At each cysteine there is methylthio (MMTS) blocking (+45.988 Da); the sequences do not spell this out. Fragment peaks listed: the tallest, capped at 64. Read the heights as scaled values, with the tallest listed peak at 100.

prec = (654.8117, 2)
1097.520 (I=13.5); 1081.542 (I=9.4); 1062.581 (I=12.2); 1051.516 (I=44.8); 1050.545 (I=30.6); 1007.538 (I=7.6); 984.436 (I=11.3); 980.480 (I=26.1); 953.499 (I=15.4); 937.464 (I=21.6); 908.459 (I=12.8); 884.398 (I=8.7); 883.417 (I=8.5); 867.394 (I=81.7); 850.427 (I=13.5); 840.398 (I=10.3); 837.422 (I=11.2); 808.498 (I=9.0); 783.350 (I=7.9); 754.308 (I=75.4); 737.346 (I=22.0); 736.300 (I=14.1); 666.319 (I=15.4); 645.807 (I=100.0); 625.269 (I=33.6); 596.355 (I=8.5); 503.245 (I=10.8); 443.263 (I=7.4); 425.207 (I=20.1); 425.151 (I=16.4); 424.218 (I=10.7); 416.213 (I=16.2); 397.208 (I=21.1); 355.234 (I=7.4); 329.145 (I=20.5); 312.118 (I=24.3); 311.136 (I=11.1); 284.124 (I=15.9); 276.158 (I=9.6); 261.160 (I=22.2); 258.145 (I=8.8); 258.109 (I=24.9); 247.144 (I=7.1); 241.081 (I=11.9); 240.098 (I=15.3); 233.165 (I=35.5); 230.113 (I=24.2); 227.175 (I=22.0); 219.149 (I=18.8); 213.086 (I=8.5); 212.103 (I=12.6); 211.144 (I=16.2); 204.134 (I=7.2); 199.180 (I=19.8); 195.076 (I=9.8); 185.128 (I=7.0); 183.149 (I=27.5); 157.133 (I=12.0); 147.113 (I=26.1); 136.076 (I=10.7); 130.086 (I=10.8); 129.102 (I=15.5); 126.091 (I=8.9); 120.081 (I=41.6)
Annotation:
129.10 → y1-H2O
130.09 → y1-NH3
147.11 → y1
157.13 → int. AL-CO
185.13 → int. AL
199.18 → int. LI-CO
227.18 → int. LI
230.11 → a2
240.10 → b2-H2O
241.08 → b2-NH3
258.11 → b2
258.15 → y2-H2O
276.16 → y2
311.14 → b3-H2O
312.12 → b3-NH3
329.15 → b3
424.22 → b4-H2O
425.15 → y3
425.21 → b4-NH3
625.27 → y5
645.81 → precursor-H2O(2+)
736.30 → y6-H2O
754.31 → y6
867.39 → y7
980.48 → y8
1051.52 → y9
Peptide call: QEALIESLCEK
Confidence: 99%
Other candidates: -
Modifications: only the fixed ones
Formula: C54H93N13O20S2
Calculated mass: 1307.6101 Da
Precursor error: -1.0 ppm
Intensity explained: 55%
Protein's organism: Rattus norvegicus
Order not fixed by the main ion series: Q1-E2, S7-L8

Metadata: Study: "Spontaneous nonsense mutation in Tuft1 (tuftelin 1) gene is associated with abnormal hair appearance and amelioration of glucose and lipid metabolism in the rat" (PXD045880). The sample under study is from Rattus norvegicus. Liver powder solubilised in 1% SDS, reduced with TCEP, alkylated with MMTS, SP4 cleanup, Lys-C/trypsin digestion, C18 desalting; 50 cm C18 nanoLC, 120 min gradient, Orbitrap Exploris 480 DDA with FAIMS (-40/-60 V). Enzyme: trypsin. The fragmentation method was HCD, and the measurements were made on Orbitrap Exploris 480.